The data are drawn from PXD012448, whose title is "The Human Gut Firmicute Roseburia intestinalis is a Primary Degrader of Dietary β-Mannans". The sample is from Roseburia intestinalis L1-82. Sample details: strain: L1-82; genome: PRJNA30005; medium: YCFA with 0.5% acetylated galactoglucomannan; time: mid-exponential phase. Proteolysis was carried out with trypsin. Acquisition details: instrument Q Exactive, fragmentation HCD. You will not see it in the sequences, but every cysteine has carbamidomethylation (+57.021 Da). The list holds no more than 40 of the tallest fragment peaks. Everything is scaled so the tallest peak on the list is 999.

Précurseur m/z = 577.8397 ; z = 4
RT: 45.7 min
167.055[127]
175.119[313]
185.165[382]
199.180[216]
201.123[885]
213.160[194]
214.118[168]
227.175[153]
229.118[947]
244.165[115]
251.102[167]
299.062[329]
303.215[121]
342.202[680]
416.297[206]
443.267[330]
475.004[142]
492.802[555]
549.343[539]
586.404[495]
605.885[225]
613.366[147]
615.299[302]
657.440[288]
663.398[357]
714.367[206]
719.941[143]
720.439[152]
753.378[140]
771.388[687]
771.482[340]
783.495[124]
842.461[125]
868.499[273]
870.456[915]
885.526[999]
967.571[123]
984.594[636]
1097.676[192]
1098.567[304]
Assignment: KVEEEVGVIDILVNNAGIIKR
Confidence in the match: firm
PTMs: none | Molecular formula: C102H178N28O32 | Theoretical neutral mass: 2307.3162 Da | Intensity explained: 92% | Measured neutral mass: 2307.330 Da | Residues whose order the peaks leave open: K1-E5, G17-I18
Fragment ions:
175.119: y1
185.165: int VI-CO
199.180: int IL-CO
201.123: int VE-CO
213.160: int VI
214.118: int VN
227.175: int IL
229.118: int VE
303.215: y2
342.202: int IDI
416.297: y3
443.267: y8++
492.802: y9++
549.343: y10++
586.404: y5
605.885: y11++
615.299: b5
657.440: y6
663.398: y12++
714.367: b6
719.941: y13++
720.439: y13++ isotope
753.378: b7-H2O
771.388: b7
771.482: y7
842.461: a8
868.499: y8-NH3
870.456: b8
885.526: y8
967.571: y9-NH3
984.594: y9
1097.676: y10
1098.567: b10